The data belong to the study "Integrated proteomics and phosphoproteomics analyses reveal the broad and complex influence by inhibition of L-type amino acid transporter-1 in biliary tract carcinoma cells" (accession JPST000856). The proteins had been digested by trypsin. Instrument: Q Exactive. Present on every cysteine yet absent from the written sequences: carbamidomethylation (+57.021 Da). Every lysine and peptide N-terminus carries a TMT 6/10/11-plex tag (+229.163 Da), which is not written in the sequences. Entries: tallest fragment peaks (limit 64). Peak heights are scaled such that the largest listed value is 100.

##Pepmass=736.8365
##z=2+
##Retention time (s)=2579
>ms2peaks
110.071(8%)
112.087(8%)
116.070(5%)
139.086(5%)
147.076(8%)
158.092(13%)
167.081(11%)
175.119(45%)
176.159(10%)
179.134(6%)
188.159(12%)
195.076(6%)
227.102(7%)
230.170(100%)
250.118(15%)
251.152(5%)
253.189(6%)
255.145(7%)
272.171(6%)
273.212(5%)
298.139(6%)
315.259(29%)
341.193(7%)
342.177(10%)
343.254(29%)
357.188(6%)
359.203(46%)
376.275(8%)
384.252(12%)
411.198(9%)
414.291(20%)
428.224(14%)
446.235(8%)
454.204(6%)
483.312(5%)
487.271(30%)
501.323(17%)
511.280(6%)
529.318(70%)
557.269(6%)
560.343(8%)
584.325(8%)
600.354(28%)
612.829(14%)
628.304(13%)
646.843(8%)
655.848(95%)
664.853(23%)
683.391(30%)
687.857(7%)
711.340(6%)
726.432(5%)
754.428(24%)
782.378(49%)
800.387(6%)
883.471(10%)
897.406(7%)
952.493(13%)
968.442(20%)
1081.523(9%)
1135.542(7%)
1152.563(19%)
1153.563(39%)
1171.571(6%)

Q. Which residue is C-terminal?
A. R, arginine.

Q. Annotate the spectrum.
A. 175.12: y1 | 359.20: y3 | 343.25: b1 | 414.29: b2 | 529.32: b3 | 600.35: b4 | 158.09: y1-NH3 | 341.19: y3-H2O | 342.18: y3-NH3 | 428.22: y4-H3PO4 | 557.27: y5-H3PO4 | 628.30: y6-H3PO4 | 683.39: b5-CH4SO | 754.43: b6-CH4SO | 883.47: b7-CH4SO | 315.26: a1 | 501.32: a3 | 112.09: immonium R-NH3 | 230.17: cleaved tag

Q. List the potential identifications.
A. {"LADAM[Oxidation]AES[Phospho]PSR": "99%"}

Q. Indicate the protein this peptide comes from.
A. BCAS3 microtubule associated cell migration factor (BCAS3, Q9H6U6), residues 862 to 872.

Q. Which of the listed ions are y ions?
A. y1 and y3.

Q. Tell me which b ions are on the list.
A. b1, b2, b3 and b4.